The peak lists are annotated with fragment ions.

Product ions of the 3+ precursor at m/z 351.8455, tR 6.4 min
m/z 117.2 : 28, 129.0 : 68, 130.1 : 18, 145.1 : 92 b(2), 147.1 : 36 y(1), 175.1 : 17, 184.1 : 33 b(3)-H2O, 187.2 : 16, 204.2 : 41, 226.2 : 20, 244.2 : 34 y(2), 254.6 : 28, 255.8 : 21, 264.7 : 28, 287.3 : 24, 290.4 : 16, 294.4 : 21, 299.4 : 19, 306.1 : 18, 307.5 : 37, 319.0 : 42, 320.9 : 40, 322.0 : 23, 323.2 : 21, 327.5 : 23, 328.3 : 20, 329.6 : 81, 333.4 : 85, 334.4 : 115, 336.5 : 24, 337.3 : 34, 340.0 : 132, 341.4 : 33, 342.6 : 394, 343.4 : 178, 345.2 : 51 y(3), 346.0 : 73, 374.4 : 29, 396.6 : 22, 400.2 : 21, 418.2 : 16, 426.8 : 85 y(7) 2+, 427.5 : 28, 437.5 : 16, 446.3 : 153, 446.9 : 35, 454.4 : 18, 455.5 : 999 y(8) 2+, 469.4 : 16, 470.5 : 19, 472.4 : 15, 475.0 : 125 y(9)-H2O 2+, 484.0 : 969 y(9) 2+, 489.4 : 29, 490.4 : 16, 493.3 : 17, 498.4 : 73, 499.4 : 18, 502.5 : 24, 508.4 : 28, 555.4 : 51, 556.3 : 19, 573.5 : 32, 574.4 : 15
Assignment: SGGSEKYTPK - 0.99
Calculated monoisotopic mass: 1052.5138 Da | Precursor mass error: +0.8 ppm | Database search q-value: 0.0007 | Residues whose order the peaks leave open: S4-Y7

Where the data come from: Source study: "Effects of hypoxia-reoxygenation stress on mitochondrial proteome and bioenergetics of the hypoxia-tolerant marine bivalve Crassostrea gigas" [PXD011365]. The sample was taken from Magallana gigas. Sample details: material: gill mitochondria. The digest was prepared with trypsin. Fragmentation technique: CID. Expect fragment mass errors of up to 0.5 m/z.